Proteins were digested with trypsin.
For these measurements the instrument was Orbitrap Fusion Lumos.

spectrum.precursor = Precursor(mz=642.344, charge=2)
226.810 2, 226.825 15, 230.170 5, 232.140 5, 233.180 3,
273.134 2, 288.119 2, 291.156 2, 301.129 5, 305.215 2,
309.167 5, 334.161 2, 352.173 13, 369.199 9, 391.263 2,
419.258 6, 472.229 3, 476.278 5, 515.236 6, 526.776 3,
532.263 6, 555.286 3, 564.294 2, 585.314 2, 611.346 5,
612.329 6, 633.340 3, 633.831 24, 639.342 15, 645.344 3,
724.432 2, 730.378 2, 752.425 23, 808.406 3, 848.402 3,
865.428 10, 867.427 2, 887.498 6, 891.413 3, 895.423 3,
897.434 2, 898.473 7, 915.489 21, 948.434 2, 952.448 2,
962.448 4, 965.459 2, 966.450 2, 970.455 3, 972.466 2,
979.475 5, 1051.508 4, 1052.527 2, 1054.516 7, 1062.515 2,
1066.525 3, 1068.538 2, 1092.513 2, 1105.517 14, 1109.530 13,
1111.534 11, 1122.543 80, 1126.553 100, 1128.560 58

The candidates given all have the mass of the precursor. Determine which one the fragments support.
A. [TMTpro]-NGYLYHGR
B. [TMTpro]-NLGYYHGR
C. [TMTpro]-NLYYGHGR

Option A. Count the b and y ions that match: 13 for A, 9 for B and 7 for C.

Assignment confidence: confident, 99%
Peak annotations:
  232.140 y2
  369.199 y3
  532.263 y4
  645.344 y5
  808.406 y6
  865.428 y7
  419.258 b1
  476.278 b2
  639.342 b3
  752.425 b4
  915.489 b5
  526.776 b6²⁺
  555.286 b7²⁺
  352.173 y3-NH3
  515.236 y4-NH3
  848.402 y7-NH3
  391.263 a1
  611.346 a3
  724.432 a4
  887.498 a5
  633.340 precursor-H2O²⁺
  633.831 precursor-NH3²⁺
  305.215 intact tag